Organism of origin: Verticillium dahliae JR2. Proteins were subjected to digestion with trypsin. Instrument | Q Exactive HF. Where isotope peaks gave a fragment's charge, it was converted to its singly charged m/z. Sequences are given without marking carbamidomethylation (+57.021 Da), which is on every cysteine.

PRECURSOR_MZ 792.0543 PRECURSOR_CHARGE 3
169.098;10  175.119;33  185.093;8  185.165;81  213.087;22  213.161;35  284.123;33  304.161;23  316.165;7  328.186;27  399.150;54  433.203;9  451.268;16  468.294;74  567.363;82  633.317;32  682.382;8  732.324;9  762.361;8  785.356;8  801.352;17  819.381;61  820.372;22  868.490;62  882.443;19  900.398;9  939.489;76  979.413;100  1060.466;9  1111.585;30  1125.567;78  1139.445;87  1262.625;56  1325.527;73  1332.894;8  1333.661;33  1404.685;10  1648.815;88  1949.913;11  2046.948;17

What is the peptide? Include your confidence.
VLDPADDPFAAHWGAEDVPPVR (99%)

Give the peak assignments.
ion	m/z
internal PA	169.098
y1	175.119
internal DP-CO	185.093
a2	185.165
internal DP	213.087
b2	213.161
internal DPA	284.123
internal PFA	316.165
b3	328.186
internal DPAD	399.150
y4-NH3	451.268
y4	468.294
y5	567.363
y6	682.382
y16 2+	882.443
y9	939.489
y10	1125.567
y11	1262.625
y12	1333.661
y13	1404.685
y15	1648.815
y18	1949.913
y19	2046.948